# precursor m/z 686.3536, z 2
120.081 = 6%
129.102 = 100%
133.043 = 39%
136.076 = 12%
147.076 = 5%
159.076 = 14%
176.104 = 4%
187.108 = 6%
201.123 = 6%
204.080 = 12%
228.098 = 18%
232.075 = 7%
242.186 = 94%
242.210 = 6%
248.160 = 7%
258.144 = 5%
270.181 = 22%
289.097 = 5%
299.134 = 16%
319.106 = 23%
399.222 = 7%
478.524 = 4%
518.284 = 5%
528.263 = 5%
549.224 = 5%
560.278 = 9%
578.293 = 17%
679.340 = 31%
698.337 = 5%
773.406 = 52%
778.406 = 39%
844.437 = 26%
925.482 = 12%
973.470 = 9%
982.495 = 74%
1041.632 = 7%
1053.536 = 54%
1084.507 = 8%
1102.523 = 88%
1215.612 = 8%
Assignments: 129.10 = a1, 159.08 = int SA, 242.19 = a2, 258.14 = y2-H2O, 270.18 = b2, 399.22 = b3, 518.28 = y4, 528.26 = b4, 773.41 = y7, 844.44 = y8, 973.47 = y9, 1084.51 = y10-H2O, 1102.52 = y10, 1215.61 = y11
Sequences that fit: {"(cam)-VIEEAPSALEEK": 0.70}
Neutral mass: 1370.693 Da

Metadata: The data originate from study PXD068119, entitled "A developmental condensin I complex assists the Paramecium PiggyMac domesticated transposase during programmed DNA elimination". The specimen is from Paramecium tetraurelia. enzyme=trypsin. Analysis was carried out on timsTOF Pro 2.